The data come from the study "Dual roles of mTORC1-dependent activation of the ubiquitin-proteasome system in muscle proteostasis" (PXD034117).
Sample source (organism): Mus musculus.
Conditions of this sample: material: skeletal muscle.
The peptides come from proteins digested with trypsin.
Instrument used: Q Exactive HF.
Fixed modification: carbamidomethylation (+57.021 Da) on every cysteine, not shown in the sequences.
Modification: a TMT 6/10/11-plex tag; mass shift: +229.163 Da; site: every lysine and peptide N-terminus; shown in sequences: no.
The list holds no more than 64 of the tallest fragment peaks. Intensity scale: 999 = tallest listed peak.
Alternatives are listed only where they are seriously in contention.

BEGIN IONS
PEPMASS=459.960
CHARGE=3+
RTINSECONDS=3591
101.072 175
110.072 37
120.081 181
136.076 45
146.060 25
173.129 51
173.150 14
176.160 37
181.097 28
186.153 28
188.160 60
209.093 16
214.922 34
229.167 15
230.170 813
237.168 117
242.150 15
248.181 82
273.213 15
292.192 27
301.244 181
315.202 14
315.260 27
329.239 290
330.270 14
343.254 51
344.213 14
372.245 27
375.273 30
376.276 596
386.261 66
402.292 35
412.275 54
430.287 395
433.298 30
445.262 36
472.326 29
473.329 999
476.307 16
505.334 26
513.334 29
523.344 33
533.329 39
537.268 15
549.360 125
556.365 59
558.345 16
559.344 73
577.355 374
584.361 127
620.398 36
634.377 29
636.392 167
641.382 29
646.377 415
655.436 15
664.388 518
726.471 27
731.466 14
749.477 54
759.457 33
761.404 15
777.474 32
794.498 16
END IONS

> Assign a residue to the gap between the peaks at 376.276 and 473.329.
Between the peaks lies a gap of 97.053, matching proline (P), for which the residue mass is 97.053.

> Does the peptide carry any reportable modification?
No modification to report.

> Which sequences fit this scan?
VTFSLQPK (prob. 0.90)

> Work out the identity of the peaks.
101.072	immonium Q
120.081	immonium F
230.170	intact tag
237.168	y2++
242.150	internal LQ
301.244	a1
329.239	b1
376.276	y1
402.292	a2
412.275	b2-H2O
430.287	b2
473.329	y2
549.360	a3
559.344	b3-H2O
577.355	b3
584.361	y3-NH3
636.392	a4
646.377	b4-H2O
664.388	b4
749.477	a5
759.457	b5-H2O
777.474	b5